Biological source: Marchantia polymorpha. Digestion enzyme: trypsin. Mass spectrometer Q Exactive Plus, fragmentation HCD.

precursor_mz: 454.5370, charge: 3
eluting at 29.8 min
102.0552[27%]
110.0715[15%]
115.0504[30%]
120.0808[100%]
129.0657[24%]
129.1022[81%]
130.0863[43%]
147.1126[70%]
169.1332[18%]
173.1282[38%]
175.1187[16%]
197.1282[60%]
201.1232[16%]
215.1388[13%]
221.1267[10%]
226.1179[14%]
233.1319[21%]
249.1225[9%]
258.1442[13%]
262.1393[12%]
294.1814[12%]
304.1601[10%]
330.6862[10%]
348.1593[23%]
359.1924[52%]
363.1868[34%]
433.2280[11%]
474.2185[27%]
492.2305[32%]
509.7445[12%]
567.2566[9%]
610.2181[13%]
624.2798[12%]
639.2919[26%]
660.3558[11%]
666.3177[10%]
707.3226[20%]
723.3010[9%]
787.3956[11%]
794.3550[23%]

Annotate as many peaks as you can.
102.0552 [Imm-E] | 110.0715 [Imm-H] | 115.0504 [b2] | 120.0808 [Imm-F] | 129.1022 [y1-H2O] | 130.0863 [y1-NH3] | 147.1126 [y1] | 258.1442 [y2-H2O] | 363.1868 [y3] | 474.2185 [y4-H2O] | 492.2305 [y4] | 509.7445 [y8++] | 567.2566 [y9++] | 610.2181 [b6] | 624.2798 [y10++] | 639.2919 [y5] | 723.3010 [b7]

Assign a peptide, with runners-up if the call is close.
GGNDHEIFESEK, probability 0.99

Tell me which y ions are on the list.
y1, y3, y4, y5, y8, y9 and y10.

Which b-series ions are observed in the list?
b2, b6 and b7.

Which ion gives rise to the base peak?
What appears at m/z 120.0808 is Imm-F, namely the immonium ion of phenylalanine.